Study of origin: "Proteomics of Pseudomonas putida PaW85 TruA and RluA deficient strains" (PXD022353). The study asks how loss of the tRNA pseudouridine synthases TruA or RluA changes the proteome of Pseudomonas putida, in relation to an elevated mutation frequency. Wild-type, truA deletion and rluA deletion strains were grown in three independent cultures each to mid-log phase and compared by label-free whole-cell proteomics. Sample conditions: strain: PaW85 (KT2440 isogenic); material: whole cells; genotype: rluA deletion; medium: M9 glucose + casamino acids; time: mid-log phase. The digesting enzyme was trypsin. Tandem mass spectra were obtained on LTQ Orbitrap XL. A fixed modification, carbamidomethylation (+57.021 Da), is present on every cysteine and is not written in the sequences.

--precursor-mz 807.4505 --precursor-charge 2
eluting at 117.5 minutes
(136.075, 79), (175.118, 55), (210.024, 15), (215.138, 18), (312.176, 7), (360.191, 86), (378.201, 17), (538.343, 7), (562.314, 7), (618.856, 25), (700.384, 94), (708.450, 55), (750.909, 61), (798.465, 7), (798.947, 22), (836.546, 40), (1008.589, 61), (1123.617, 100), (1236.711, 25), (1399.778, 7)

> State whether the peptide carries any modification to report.
None to report.

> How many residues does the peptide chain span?
The peptide is 14 residues long.

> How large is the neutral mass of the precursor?
In daltons, 1612.886, from (m/z − 1.00728) × 2.

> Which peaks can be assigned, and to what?
136.075 is immonium Y | 175.118 is y1+ | 215.138 is b2+ | 312.176 is y2+ | 360.191 is b3-H2O+ | 378.201 is b3+ | 538.343 is y4+ | 562.314 is y10++ | 618.856 is y11++ | 700.384 is y12++ | 708.450 is y6+ | 750.909 is y13++ | 798.947 is prec-NH3++ | 836.546 is y7+ | 1008.589 is y9+ | 1123.617 is y10+ | 1236.711 is y11+ | 1399.778 is y12+

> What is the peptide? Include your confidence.
ITYIDGDKGILLHR (very strong)